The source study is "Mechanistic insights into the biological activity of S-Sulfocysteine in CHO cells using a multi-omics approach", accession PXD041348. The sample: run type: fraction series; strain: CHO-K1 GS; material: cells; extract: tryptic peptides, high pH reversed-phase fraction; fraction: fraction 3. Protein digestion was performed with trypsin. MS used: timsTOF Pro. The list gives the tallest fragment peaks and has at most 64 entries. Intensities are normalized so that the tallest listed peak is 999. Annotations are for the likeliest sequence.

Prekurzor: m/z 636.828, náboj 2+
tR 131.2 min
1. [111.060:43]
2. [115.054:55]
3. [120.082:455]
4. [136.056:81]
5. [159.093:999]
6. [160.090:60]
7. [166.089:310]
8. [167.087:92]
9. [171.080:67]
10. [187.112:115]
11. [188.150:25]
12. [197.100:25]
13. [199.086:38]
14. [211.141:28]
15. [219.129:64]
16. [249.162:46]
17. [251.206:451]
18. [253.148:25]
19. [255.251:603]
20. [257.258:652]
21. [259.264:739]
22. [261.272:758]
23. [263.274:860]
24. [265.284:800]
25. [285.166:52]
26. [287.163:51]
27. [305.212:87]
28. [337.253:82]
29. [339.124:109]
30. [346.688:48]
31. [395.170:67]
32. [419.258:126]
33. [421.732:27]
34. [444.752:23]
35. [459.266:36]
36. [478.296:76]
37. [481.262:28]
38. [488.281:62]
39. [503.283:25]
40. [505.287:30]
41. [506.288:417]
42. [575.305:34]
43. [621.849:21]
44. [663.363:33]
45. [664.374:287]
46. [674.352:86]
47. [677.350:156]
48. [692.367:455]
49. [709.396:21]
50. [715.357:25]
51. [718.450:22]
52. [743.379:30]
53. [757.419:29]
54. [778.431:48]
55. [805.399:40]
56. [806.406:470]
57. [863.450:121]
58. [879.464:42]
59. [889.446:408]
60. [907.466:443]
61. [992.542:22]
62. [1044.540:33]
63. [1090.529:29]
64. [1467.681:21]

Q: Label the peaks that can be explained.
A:
* 120.082 = imm. F
* 159.093 = imm. W
* 166.089 = y1+
* 305.212 = cleaved tag
* 419.258 = b1+
* 478.296 = a2+
* 488.281 = b2-H2O+
* 506.288 = b2+
* 664.374 = a3+
* 674.352 = b3-H2O+
* 692.367 = b3+
* 806.406 = b4+
* 879.464 = a5+
* 889.446 = b5-H2O+
* 907.466 = b5+
* 1090.529 = b7-NH3+

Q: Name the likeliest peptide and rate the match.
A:
  (+304.21)-NSWNTISF - 99%

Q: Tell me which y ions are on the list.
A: y1.

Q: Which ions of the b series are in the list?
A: b1, b2, b3, b4 and b5.

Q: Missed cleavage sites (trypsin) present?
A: None were missed.